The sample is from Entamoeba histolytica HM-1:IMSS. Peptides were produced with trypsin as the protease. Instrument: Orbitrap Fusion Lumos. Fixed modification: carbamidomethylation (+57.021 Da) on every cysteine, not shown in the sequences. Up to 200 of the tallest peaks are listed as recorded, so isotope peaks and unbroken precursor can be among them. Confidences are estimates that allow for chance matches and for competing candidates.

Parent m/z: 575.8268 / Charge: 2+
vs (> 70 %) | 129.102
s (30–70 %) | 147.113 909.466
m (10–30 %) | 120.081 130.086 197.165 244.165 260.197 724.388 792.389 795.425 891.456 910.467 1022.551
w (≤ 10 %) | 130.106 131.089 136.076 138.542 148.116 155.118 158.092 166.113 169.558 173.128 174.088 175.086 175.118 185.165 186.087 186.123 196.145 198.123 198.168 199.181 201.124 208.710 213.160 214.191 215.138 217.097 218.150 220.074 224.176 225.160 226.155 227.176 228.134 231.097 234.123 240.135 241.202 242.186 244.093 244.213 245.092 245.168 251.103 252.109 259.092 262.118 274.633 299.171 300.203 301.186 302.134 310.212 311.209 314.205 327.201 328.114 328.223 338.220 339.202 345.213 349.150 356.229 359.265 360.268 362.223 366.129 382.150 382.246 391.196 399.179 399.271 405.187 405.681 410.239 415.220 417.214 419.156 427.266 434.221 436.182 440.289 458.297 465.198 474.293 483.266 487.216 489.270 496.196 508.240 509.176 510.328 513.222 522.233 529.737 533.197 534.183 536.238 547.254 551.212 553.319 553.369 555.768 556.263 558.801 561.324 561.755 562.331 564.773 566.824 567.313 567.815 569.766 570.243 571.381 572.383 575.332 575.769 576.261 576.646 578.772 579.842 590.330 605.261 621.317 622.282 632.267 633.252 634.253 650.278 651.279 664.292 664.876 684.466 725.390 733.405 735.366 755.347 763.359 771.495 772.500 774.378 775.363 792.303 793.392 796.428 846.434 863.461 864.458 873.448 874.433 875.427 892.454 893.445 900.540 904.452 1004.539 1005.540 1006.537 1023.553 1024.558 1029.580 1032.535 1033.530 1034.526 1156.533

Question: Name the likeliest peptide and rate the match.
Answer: KINAYSDVLK, secure, 99%

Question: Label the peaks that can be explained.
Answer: 129.10 y(1)-H2O+, 909.47 y(8)+, 147.11 y(1)+, 1022.55 y(9)+, 792.39 b(7)+, 910.47 y(8)+ isotope, 130.09 y(1)-NH3+, 891.46 b(8)+, 260.20 y(2)+, 724.39 y(6)+, 795.43 y(7)+, 892.45 b(8)+ isotope, 359.27 y(3)+, 242.19 b(2)+, 561.32 y(5)+, 1023.55 y(9)+ isotope, 567.31 p-NH3++, 793.39 b(7)+ isotope, 136.08 imm Y, 349.15 int(NAY), 863.46 a(8)+, 214.19 a(2)+, 1004.54 b(9)+, 796.43 y(7)+ isotope, 1005.54 b(9)+ isotope, 224.18 b(2)-H2O+, 299.17 int(INA), 339.20 b(3)-NH3+, 186.09 int(NA), 725.39 y(6)+ isotope, 225.16 b(2)-NH3+, 874.43 b(8)-NH3+, 465.20 int(YSDV), 130.11 y(1)-H2O+ isotope, 567.82 p-NH3++ isotope, 338.22 b(3)-H2O+, 474.29 y(4)+, 590.33 b(5)+, 356.23 b(3)+, 251.10 int(YS), 399.27 a(4)+, 873.45 b(8)-H2O+, 228.13 int(IN), 410.24 b(4)-NH3+, 562.33 a(5)+, 864.46 a(8)+ isotope, 366.13 int(YSD), 360.27 y(3)+ isotope, 774.38 b(7)-H2O+, 131.09 y(1)-NH3+ isotope, 427.27 b(4)+, 775.36 b(7)-NH3+, 415.22 int(SDVL), 213.16 int(VL), 436.18 int(NAYS), 1024.56 y(9)+ 2nd isotope, 185.17 int(VL-CO), 302.13 int(SDV), 1006.54 b(9)+ 2nd isotope, 148.12 y(1)+ isotope, 566.82 p-H2O++, 158.09 int(NA-CO)
Apparently also in the isolation window: FNHNGKEESILLTPK/3 at m/z 576.31, with 244.17 y(2)+, 262.12 b(2)+, 345.21 y(3)+, 399.18 b(3)+, 458.30 y(4)+, 513.22 b(4)+, 570.24 b(5)+, 571.38 y(5)+, 684.47 y(6)+, 771.50 y(7)+, 900.54 y(8)+, 1029.58 y(9)+, 1156.53 b(10)+